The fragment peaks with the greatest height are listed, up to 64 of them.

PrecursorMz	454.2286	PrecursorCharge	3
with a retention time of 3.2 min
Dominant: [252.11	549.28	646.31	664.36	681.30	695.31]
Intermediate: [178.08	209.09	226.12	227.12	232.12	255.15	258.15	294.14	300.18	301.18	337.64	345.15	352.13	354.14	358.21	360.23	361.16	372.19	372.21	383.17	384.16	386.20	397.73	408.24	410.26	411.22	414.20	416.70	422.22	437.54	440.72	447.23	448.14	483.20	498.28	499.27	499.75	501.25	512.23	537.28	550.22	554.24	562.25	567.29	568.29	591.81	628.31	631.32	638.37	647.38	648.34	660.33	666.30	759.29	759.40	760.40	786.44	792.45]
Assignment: NHITTVM(+15.99)THYK
Confidence: 0.90
Modified residues: oxidation on M7
Formula: C59H93N17O18S
Monoisotopic mass: 1359.6605 Da
Error: +2.5 ppm
Matched intensity: 15%
Cleavages seen: 4 of 10
Neutral mass: 1359.664 Da
Fragment ions: 252.11 b2, 447.23 y3, 549.28 b5-H2O, 567.29 b5, 631.32 y5-CH4SO, 648.34 b6-H2O, 695.31 y5

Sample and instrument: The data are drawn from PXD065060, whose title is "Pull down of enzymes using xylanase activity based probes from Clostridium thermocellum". Species: Acetivibrio thermocellus DSM 2360. Conditions of this sample: strain: DSM 2360; material: secretome; medium: MTC medium with cellobiose. The digest was prepared with trypsin. MS/MS acquired on timsTOF HT.